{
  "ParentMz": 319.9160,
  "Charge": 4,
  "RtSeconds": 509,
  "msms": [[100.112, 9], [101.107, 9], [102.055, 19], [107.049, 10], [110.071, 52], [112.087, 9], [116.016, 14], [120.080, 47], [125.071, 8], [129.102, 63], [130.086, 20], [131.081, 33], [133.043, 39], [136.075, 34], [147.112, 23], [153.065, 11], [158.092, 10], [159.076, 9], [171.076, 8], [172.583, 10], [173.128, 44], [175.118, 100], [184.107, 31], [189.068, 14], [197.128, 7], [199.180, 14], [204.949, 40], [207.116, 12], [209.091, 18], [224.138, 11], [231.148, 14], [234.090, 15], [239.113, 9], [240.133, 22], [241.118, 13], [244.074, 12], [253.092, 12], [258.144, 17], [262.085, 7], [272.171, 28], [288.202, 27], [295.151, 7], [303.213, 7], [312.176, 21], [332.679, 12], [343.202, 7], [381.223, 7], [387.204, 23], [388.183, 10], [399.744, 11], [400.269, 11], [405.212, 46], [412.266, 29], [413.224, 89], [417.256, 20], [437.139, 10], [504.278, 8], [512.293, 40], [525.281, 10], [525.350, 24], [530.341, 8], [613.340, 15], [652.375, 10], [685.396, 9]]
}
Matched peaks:
- y1, 175.12
- y2, 312.18
- y3, 413.22
- y3 2+, 207.12
- y4, 512.29
- y5, 613.34
- b2, 258.14
- b3, 405.21
- b4, 504.28
- y1-NH3, 158.09
- y2-NH3, 295.15
- b2-H2O, 240.13
- b2-NH3, 241.12
- b3-H2O, 387.20
- b3-NH3, 388.18
- a1, 101.11
- internal C(+57.02)T-CO, 234.09
- internal TH, 239.11
- internal C(+57.02)T-H2O, 244.07
- internal C(+57.02)T, 262.09
- imm E, 102.06
- imm H, 110.07
- imm R-NH3, 112.09
- imm F, 120.08
- imm C(cam), 133.04
ID: KEFVC(+57.02)TVTHR, 99%
Molecular formula: C55H89N17O16S
Precursor mass error: -3.5 ppm
Explained intensity: 49%
Precursor neutral mass: 1275.635 Da
Stretches of unproven order: K1-E2

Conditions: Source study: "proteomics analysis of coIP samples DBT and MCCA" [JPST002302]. Organism(s): Mus musculus. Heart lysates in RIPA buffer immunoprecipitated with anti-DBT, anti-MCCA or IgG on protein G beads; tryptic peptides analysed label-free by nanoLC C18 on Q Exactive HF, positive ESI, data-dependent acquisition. Recorded for this sample: genotype: wild type; treatment: anti-MCCA antibody pull-down. The digest was prepared with trypsin. MS2 fragmentation method: HCD.